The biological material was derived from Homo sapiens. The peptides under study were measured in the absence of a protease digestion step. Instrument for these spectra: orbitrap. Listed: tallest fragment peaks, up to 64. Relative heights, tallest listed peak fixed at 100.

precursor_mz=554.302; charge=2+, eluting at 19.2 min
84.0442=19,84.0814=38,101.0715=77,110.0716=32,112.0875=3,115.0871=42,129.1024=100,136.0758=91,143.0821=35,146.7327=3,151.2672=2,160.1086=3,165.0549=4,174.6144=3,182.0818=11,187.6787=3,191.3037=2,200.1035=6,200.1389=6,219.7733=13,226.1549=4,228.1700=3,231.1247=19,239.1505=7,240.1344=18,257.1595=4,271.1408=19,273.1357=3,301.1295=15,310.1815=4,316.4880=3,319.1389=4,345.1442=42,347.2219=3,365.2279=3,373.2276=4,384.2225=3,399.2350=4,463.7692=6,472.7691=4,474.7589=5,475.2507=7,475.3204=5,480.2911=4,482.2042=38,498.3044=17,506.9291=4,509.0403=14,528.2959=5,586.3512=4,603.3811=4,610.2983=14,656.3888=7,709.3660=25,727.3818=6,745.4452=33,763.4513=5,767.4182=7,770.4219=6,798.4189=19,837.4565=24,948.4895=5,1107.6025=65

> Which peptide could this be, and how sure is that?
AAQKVKHYY 99%

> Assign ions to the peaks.
84.0442: Q-NH3 immonium, 84.0814: K-NH3 immonium, 101.0715: Q immonium, 110.0716: H immonium, 115.0871: a2, 136.0758: Y immonium, 143.0821: b2, 182.0818: y1, 200.1035: internal-AQ, 228.1700: internal-KV, 257.1595: internal-QK, 271.1408: b3, 273.1357: internal-HY-CO, 301.1295: internal-HY, 345.1442: y2, 365.2279: internal-VKH, 373.2276: b7-H2O^2, 399.2350: b4, 463.7692: b8^2, 480.2911: b5-H2O, 482.2042: y3, 498.3044: b5, 528.2959: internal-VKHY, 610.2983: y4, 709.3660: y5, 745.4452: b7-H2O, 763.4513: b7, 837.4565: y6, 948.4895: y7-NH3, 1107.6025: parent

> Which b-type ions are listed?
b2, b3, b4, b5, b7 and b8.

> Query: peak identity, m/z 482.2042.
The ion at m/z 482.2042 is y3, corresponding to the last 3 residues (HYY), charge 1+.

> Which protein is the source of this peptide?
Pecanex-like protein 1 (PCNX1, Q96RV3), residues 966 to 974.

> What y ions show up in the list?
y1, y2, y3, y4, y5 and y6.